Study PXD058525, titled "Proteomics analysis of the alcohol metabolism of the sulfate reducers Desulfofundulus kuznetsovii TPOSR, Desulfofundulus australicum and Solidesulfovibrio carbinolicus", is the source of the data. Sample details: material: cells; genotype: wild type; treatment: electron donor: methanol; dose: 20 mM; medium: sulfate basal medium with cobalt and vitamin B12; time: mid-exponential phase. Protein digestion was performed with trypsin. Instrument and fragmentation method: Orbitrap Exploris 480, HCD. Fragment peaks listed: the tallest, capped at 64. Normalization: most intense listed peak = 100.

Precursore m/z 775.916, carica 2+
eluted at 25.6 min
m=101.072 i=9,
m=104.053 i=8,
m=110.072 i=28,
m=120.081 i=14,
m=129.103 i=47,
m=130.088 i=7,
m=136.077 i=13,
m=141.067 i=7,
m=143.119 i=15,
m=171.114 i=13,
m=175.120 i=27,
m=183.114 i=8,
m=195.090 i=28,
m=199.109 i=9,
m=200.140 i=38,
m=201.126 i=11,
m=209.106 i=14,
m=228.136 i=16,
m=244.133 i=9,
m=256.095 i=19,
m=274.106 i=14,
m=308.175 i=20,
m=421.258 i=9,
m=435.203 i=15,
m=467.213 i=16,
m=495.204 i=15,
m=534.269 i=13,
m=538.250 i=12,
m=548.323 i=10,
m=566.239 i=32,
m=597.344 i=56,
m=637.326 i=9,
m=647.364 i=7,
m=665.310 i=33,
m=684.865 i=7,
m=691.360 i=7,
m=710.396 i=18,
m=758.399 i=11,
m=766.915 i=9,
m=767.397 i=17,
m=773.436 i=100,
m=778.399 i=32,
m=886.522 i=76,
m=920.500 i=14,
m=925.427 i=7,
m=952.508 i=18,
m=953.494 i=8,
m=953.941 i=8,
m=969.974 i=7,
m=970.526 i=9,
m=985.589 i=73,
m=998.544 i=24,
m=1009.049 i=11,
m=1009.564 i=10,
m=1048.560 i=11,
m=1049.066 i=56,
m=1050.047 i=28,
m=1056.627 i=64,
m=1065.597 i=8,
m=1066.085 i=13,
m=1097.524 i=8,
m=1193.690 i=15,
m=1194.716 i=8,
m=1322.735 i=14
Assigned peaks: 101.072: imm. Q | 104.053: imm. M | 110.072: imm. H | 136.077: imm. Y | 143.119: internal AV-CO | 171.114: internal AV | 175.120: y1+ | 209.106: internal HA | 308.175: internal HAV | 421.258: internal HAVL | 435.203: internal PEHA | 467.213: a4+ | 495.204: b4+ | 534.269: internal PEHAV | 538.250: a5+ | 548.323: y4+ | 566.239: b5+ | 597.344: y10++ | 665.310: b6+ | 710.396: y12++ | 766.915: prec-H2O++ | 767.397: prec-NH3++ | 773.436: y6+ | 778.399: b7+ | 886.522: y7+ | 985.589: y8+ | 1056.627: y9+ | 1193.690: y10+ | 1322.735: y11+
Ranking: {"MPEHAVLPQPLYR": 0.99}
Theoretical neutral mass: 1549.8075 Da
Explained intensity: 60%
Backbone bonds with an ion: 9 of 12
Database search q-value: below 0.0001
Neutral mass: 1549.817 Da
Order not fixed by the main ion series: P8-Q9, P10-Y12